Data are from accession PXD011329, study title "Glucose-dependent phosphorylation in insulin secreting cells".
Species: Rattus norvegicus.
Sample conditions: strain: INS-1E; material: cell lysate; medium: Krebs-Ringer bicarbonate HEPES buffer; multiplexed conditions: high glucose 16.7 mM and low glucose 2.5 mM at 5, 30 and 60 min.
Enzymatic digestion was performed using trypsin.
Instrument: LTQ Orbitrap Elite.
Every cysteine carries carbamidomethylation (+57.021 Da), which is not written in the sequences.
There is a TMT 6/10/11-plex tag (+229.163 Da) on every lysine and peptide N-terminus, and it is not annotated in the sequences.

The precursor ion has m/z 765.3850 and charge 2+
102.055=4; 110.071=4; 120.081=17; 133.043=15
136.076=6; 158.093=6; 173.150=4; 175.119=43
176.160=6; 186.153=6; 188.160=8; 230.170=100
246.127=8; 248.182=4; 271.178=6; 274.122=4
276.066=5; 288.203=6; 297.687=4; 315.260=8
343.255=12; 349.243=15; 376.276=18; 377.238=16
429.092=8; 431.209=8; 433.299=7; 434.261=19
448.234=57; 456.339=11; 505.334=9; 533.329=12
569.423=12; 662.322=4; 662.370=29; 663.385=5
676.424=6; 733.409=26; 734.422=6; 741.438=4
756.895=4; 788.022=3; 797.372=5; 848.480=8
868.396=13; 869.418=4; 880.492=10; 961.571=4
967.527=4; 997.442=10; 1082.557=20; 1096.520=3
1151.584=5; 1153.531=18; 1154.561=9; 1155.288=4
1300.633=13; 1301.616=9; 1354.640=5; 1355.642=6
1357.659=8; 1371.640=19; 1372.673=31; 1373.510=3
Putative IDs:
* FGVEAFSDCLR [0.99]
PTMs: only the fixed ones | Elemental formula: C65[13C]4H105N16[15N]O20S | Matched intensity: 59% | Cleavages seen: 8 of 10 | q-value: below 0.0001 | Order not shown by the fragments: F6-D8
Annotated peaks:
immonium E	102.055
immonium F	120.081
immonium C(cam)	133.043
y1-NH3	158.093
y1	175.119
cleaved tag	230.170
int. CL-CO	246.127
y2-NH3	271.178
int. CL	274.122
int. DC	276.066
y2	288.203
a1	349.243
b1	377.238
y3-NH3	431.209
b2	434.261
y3	448.234
a3	505.334
b3	533.329
b4	662.370
b5	733.409
y7	868.396
y8	997.442
y9	1096.520
y10	1153.531
b10	1355.642